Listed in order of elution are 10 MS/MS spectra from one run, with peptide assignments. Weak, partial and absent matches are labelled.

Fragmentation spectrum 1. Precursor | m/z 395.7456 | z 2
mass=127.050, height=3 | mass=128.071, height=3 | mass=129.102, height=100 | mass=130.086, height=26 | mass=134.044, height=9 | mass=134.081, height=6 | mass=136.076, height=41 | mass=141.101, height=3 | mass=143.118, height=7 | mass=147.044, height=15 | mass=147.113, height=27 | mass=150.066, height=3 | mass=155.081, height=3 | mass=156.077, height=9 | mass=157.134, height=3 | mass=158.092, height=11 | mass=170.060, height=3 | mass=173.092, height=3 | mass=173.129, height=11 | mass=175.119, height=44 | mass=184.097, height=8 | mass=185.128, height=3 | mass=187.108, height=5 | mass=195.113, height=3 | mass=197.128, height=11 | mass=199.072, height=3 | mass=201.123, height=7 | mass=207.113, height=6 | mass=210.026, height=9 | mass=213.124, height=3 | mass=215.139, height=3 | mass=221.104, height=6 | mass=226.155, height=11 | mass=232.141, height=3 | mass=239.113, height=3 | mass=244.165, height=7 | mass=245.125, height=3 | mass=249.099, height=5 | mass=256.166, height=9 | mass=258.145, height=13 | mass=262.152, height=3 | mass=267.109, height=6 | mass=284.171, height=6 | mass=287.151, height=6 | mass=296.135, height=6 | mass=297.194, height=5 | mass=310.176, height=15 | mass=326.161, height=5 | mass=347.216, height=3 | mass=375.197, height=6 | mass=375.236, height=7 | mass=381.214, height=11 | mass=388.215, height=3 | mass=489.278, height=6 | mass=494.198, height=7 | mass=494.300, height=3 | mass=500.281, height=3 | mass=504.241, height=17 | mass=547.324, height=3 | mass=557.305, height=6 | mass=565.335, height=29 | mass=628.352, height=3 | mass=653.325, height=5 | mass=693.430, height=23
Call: PKALAYK [99%]
Peak identities:
147.113  y1
310.176  y2
381.214  y3
494.300  y4
565.335  y5
693.430  y6
347.216  y6 2+
226.155  b2
297.194  b3
129.102  y1-H2O
130.086  y1-NH3
197.128  b4-NH3 2+
256.166  internal ALA
136.076  Y immonium

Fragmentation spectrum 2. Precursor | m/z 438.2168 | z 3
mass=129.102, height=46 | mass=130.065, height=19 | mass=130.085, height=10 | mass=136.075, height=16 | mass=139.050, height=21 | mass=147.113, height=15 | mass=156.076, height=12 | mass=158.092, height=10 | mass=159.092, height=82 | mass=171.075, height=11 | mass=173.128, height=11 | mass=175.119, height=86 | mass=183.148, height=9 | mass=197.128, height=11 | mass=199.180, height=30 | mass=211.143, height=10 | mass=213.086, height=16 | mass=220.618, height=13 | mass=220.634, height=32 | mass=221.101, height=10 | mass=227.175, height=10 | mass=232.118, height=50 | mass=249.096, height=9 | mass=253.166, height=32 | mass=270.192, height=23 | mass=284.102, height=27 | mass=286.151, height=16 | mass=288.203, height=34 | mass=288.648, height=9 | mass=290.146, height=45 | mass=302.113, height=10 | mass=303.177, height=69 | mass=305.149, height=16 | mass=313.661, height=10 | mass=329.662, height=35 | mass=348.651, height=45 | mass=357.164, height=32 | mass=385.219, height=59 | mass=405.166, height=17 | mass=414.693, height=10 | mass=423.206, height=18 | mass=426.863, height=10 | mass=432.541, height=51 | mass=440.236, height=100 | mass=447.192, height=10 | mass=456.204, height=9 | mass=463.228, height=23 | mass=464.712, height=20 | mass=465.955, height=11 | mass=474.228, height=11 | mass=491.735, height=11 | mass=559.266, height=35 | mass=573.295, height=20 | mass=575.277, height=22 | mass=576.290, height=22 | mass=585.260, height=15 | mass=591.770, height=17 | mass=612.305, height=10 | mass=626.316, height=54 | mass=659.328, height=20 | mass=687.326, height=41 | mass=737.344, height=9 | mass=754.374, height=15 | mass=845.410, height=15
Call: none found

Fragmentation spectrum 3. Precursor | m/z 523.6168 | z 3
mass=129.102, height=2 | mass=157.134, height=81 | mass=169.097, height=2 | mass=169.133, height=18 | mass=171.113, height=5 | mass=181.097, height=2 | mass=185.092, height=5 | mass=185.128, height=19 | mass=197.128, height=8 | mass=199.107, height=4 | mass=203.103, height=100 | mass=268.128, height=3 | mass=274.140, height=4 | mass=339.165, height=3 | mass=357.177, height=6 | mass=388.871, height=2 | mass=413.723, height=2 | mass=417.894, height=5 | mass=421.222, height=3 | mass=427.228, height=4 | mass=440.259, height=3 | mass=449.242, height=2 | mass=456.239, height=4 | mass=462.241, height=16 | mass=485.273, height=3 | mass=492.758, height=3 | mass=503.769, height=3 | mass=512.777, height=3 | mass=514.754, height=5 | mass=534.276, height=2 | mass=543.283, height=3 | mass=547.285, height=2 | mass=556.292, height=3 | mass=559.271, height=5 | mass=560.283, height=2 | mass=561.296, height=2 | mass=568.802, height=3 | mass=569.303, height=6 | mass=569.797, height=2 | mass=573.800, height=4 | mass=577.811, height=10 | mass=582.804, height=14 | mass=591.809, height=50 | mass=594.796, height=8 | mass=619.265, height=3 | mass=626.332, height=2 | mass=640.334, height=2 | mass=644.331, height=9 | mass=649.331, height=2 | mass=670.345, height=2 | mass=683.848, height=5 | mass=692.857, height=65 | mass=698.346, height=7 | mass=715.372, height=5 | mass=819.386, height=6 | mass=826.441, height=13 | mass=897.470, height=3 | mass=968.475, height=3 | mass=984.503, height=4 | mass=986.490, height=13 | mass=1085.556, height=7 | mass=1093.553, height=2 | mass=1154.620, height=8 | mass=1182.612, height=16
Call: AIPVSREEKPTSAPS [90%]
Peak identities:
203.103  y2
274.140  y3
559.271  y6
594.796  y11 2+
644.331  y12 2+
692.857  y13 2+
462.241  y13 3+
185.128  b2
185.092  y2-H2O
670.345  y7-NH3
683.848  y13-H2O 2+
157.134  a2
169.097  internal AP
169.133  internal PV-CO
171.113  internal PT-CO
181.097  internal PT-H2O
197.128  internal PV
199.107  internal PT
357.177  internal PTSA
440.259  internal PVSR
569.303  internal PVSRE
698.346  internal PVSREE

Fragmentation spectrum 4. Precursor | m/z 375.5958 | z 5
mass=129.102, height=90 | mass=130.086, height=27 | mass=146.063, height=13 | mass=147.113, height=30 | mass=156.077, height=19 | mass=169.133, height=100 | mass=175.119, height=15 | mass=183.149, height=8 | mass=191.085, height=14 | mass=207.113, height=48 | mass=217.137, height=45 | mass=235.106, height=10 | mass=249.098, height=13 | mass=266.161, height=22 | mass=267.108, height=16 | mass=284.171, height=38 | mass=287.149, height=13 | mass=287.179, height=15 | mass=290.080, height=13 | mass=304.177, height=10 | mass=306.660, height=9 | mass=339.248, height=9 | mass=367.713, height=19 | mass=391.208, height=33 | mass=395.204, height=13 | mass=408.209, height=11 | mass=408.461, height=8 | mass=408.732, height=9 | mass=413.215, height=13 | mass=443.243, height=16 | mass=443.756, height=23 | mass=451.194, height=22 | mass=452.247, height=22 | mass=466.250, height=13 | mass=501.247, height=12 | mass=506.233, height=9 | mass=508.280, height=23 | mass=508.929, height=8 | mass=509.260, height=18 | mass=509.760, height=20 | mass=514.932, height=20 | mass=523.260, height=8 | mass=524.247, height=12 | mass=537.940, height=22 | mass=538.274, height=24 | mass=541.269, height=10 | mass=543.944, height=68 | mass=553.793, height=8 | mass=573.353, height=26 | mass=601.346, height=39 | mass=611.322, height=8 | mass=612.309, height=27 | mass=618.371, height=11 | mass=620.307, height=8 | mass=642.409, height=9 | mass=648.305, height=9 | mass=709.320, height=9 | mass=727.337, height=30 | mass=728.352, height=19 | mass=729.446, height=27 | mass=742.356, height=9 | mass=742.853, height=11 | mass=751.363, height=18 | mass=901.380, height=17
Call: no peptide assigned

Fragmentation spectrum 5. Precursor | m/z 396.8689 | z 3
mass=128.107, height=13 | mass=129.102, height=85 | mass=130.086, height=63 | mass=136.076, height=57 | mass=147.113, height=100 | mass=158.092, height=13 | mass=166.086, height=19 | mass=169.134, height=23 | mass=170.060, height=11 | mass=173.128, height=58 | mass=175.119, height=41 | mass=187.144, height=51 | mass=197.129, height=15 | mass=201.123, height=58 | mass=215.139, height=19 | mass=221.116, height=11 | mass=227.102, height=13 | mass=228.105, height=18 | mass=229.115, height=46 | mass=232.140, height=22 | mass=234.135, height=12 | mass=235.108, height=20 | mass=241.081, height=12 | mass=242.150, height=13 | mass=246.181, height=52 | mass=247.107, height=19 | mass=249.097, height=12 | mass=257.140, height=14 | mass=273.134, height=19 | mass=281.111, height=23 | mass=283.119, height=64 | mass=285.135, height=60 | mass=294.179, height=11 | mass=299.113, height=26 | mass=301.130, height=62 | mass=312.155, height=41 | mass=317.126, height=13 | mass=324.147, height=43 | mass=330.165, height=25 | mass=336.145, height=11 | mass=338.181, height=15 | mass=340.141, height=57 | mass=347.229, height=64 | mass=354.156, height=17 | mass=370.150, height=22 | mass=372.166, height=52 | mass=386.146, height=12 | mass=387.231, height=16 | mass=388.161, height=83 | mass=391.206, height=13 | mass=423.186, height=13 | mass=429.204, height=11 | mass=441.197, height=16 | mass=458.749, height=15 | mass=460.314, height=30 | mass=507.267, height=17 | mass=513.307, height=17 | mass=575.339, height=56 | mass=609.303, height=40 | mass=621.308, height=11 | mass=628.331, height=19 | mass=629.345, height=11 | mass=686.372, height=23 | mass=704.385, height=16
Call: HFSP[Oxidation]EDLTVK [40%]; H[Oxidation]FSPEDLTVK [35%]
Same sequence; the site is what is uncertain.
Peak identities for the leading candidate:
147.113  y1
246.181  y2
347.229  y3
460.314  y4
575.339  y5
704.385  y6
285.135  b2
372.166  b3
129.102  y1-H2O
130.086  y1-NH3
686.372  y6-H2O
354.156  b3-H2O
257.140  a2
312.155  internal DLT-H2O
330.165  internal DLT

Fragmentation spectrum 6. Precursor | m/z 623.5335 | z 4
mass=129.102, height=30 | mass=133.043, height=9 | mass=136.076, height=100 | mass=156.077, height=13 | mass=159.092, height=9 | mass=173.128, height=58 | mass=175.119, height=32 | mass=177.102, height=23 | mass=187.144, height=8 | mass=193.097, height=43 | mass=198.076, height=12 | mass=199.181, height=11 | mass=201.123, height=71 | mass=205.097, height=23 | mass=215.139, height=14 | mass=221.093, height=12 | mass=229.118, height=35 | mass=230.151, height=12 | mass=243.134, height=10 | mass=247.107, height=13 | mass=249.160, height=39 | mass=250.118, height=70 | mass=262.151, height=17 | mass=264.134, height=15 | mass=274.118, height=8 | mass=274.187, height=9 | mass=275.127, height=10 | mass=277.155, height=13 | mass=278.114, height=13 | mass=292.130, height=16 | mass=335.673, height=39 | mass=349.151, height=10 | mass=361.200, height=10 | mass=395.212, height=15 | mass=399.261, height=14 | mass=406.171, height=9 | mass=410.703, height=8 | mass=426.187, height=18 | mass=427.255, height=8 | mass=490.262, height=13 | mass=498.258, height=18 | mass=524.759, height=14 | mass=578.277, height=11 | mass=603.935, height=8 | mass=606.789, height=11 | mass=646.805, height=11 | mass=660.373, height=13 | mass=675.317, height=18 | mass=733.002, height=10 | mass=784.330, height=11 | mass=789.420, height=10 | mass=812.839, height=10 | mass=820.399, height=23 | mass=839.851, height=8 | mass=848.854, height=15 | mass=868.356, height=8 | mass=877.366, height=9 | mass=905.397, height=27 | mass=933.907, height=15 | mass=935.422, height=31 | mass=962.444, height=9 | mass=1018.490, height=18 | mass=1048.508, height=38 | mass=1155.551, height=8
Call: [Carbamidomethyl]-GYQYILEC[Carbamidomethyl]DHHGGDYKHWR [30%]; GYQYILEC[Carbamidomethyl]DH[Carbamidomethyl]HGGDYKHWR [25%]; GYQYILE[Carbamidomethyl]C[Carbamidomethyl]DHHGGDYKHWR [5%]
Same sequence; the site is what is uncertain.
Peak identities for the leading candidate:
175.119  y1
361.200  y2
498.258  y3
789.420  y5
395.212  y5 2+
1018.490  y8
1155.551  y9
578.277  y9 2+
646.805  y10 2+
784.330  y12 2+
848.854  y13 2+
905.397  y14 2+
603.935  y14 3+
278.114  b2
406.171  b3
839.851  y13-H2O 2+
250.118  a2
133.043  C(cam) immonium
136.076  Y immonium
159.092  W immonium

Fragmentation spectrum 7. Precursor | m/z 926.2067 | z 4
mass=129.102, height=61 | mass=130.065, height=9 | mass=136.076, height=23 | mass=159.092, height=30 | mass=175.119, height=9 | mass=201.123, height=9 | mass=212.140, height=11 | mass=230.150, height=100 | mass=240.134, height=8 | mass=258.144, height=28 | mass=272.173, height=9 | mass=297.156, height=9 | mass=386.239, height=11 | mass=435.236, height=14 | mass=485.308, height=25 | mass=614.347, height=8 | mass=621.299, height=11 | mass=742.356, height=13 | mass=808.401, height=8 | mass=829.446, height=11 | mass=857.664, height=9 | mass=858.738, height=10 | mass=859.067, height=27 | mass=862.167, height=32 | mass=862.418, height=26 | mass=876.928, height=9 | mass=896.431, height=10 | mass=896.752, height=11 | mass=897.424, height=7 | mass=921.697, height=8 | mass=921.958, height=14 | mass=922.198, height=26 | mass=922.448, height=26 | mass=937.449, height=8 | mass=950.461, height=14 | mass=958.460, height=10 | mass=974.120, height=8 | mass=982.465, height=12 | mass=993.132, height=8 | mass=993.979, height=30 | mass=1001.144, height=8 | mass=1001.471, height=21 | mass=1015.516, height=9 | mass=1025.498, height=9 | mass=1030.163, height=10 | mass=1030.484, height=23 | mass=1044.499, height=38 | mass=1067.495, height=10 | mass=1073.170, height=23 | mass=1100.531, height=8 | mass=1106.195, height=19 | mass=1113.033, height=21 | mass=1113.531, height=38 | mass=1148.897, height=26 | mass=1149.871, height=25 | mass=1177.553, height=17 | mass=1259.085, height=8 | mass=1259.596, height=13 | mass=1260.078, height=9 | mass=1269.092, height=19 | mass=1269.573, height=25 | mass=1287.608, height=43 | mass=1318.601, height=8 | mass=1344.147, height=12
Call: [Carbamidomethyl]-SLKVESGAWIGYEHTSFC[Carbamidomethyl]GQQFILERGEYPR [60%]; SLK[Carbamidomethyl]VESGAWIGYEHTSFC[Carbamidomethyl]GQQFILERGEYPR [10%]
Same sequence; the site is what is uncertain.
Peak identities for the leading candidate:
175.119  y1
272.173  y2
435.236  y3
621.299  y5
876.928  y14 2+
950.461  y15 2+
993.979  y16 2+
1044.499  y17 2+
1113.033  y18 2+
742.356  y18 3+
1177.553  y19 2+
1259.085  y20 2+
1287.608  y21 2+
858.738  y21 3+
1344.147  y22 2+
896.431  y22 3+
958.460  y23 3+
1001.144  y25 3+
1030.163  y26 3+
1073.170  y27 3+
1106.195  y28 3+
1148.897  y29 3+
258.144  b2
386.239  b3
485.308  b4
614.347  b5
829.446  b8
1015.516  b9
240.134  b2-H2O
230.150  a2
921.697  prec-H2O 4+
921.958  prec-NH3 4+
136.076  Y immonium
159.092  W immonium
859.067  y21 3+ 13C
1001.471  y25 3+ 13C
1113.531  y18 2+ 13C
1259.596  y20 2+ 13C

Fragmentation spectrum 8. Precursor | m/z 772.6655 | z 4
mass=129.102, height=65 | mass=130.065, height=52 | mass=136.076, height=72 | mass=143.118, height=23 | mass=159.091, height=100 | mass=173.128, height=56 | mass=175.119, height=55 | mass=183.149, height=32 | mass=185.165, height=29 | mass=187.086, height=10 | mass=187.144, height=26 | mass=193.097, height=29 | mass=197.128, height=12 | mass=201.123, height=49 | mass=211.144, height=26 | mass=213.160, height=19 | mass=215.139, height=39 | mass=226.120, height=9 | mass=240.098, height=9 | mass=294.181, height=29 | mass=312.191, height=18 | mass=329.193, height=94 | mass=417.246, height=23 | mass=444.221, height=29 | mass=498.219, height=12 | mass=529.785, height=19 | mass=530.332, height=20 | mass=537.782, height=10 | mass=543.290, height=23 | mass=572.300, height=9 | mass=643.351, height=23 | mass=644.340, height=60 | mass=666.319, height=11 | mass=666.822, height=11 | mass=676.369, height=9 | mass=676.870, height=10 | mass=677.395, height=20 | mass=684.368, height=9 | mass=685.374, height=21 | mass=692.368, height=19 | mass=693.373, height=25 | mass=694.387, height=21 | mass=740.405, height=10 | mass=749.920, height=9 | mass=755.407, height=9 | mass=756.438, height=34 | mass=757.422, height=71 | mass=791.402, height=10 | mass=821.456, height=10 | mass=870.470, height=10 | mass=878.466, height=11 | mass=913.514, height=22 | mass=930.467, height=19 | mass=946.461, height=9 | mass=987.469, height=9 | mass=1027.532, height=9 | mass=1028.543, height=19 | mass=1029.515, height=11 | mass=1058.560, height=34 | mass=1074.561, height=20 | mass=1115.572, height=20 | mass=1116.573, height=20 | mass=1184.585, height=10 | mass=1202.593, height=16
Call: KYRIPADVDP[Oxidation]LTITSSLSSDGVLTVNGPR [25%]; KYRIP[Oxidation]ADVDPLTITSSLSSDGVLTVNGPR [10%]
Same sequence; the site is what is uncertain.
Peak identities for the leading candidate:
175.119  y1
329.193  y3
643.351  y6
756.438  y7
1058.560  b9
529.785  b9 2+
693.373  b12 2+
749.920  b13 2+
1184.585  y12-NH3
692.368  y14-H2O 2+
684.368  b12-H2O 2+
878.466  b16-H2O 2+
498.219  internal PADVD
136.076  Y immonium

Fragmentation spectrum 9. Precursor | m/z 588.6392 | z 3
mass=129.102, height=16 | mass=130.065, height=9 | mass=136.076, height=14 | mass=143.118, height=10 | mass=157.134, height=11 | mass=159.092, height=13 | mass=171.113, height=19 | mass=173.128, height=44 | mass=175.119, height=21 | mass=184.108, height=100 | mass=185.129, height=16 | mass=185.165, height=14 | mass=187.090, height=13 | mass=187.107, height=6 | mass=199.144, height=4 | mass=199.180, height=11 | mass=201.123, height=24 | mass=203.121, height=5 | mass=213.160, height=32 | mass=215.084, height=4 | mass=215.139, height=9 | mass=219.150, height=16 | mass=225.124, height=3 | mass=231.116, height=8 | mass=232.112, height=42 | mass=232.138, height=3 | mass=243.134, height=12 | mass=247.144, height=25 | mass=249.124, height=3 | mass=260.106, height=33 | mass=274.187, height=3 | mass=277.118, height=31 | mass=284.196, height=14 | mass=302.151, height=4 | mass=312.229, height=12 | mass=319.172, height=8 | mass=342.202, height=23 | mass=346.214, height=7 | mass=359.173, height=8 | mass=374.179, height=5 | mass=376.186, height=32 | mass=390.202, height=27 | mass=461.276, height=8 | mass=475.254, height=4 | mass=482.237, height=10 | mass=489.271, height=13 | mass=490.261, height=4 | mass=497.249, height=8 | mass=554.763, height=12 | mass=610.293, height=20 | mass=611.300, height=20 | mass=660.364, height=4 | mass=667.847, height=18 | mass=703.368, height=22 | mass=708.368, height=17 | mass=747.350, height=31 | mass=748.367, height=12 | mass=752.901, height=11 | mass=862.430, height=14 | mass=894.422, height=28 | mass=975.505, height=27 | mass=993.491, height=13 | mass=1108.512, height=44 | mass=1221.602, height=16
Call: [Carbamidomethyl]-AMVALIDVFHQYSGR [55%]; AM[Carbamidomethyl]VALIDVFHQYSGR [15%]
Same sequence; the site is what is uncertain.
Peak identities for the leading candidate:
175.119  y1
232.138  y2
319.172  y3
482.237  y4
610.293  y5
747.350  y6
374.179  y6 2+
894.422  y7
993.491  y8
497.249  y8 2+
1108.512  y9
554.763  y9 2+
1221.602  y10
611.300  y10 2+
667.847  y11 2+
703.368  y12 2+
752.901  y13 2+
260.106  b2
359.173  b3
302.151  y3-NH3
232.112  a2
284.196  internal VAL
342.202  internal LID
475.254  internal IDVF
136.076  Y immonium

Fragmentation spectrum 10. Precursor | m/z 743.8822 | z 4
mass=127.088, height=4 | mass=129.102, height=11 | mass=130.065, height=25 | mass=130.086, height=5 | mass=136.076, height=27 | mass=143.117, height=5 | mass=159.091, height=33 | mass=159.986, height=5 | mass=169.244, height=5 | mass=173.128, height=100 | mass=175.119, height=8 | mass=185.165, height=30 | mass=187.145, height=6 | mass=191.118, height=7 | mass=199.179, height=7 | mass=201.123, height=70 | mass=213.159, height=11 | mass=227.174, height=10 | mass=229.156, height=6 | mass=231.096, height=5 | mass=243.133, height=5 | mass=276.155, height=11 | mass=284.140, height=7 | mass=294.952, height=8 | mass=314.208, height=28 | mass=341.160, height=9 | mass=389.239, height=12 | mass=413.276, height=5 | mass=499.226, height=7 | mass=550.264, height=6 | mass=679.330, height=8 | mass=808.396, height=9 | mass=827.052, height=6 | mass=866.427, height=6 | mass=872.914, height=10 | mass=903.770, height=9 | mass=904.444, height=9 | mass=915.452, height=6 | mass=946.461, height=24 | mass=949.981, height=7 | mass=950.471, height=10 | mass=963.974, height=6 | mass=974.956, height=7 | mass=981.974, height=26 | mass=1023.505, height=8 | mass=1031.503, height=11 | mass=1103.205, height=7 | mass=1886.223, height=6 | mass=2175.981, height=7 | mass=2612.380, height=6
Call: SIIVSAGPWVAFEQSN[Deamidated]FRGEM[Oxidation]FILEK [45%]; SIIVSAGPWVAFEQ[Deamidated]SNFRGEM[Oxidation]FILEK [40%]
Same sequence; the site is what is uncertain.
Peak identities for the leading candidate:
276.155  y2
389.239  y3
808.396  y13 2+
872.914  y14 2+
981.974  y16 2+
1031.503  y17 2+
201.123  b2
314.208  b3
413.276  b4
129.102  y1-H2O
130.086  y1-NH3
173.128  a2
185.165  internal IV-CO
199.179  internal II-CO
213.159  internal IV
227.174  internal II
243.133  internal LE
284.140  internal PW
341.160  internal GPW
159.091  W immonium

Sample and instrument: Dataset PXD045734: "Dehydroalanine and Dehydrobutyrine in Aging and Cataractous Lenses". Origin (species): Homo sapiens. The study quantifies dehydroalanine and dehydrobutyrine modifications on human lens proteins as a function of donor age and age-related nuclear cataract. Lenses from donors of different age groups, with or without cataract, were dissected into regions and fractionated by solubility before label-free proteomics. Lens regions homogenized and split into water-soluble, urea-soluble and urea-insoluble fractions; reduced, alkylated, trypsin-digested, STAGE-tip cleaned; nanoLC C18 90-min gradient, Q Exactive Plus, data-dependent HCD MS/MS. The sample was digested using trypsin. Peptides were fragmented with HCD.